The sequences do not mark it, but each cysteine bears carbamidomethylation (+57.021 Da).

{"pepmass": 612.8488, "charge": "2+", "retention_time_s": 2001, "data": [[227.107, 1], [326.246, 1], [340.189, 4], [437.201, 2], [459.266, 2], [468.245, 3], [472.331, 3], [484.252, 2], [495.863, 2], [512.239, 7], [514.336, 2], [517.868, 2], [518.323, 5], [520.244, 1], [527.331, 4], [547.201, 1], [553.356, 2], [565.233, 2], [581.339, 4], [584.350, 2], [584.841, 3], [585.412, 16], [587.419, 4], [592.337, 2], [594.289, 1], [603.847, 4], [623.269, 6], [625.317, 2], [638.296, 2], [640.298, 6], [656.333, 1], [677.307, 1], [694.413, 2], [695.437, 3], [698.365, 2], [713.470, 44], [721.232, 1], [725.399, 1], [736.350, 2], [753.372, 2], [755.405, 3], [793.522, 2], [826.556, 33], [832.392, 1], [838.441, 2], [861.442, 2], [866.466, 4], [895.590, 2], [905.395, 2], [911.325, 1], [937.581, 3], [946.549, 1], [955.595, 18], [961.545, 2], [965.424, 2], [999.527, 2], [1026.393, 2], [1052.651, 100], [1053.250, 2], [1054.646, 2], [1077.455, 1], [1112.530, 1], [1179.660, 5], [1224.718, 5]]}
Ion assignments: 472.33 y4, 585.41 y5 +L, 713.47 y6 +Q, 826.56 y7 +L, 955.60 y8 +E, 1052.65 y9 +P, 584.35 y10(2+) +D, 512.24 b5, 640.30 b6 +Q, 866.47 b8 +LL, 937.58 y8-18, 518.32 y9-17(2+), 623.27 b6-17, 736.35 b7-17, 961.55 b9-18, 603.85 prec-18(2+), 340.19 int PEL, 468.25 int PELQ, 694.41 int PELQLL
Ranked matches:
1. GDPELQLLLAR: almost certain, 99%
Modified residues: none
Formula: C54H93N15O17
Monoisotopic mass: 1223.6874 Da
Precursor neutral mass: 1223.683 Da
Order not fixed by the main ion series: L9-R11

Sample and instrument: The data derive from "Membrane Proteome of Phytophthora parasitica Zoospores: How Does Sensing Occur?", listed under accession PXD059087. Species of origin: Phytophthora nicotianae. Sample conditions: material: zoospore flagella membrane fraction; time: zoospore stage; medium: V8 liquid medium, then 2% water agar for 7 days, zoospores released in water; extract: membrane-enriched (Mem-PER), SDS-PAGE gel band in-gel tryptic digest. Proteins were proteolysed with trypsin. Instrument: timsTOF Pro.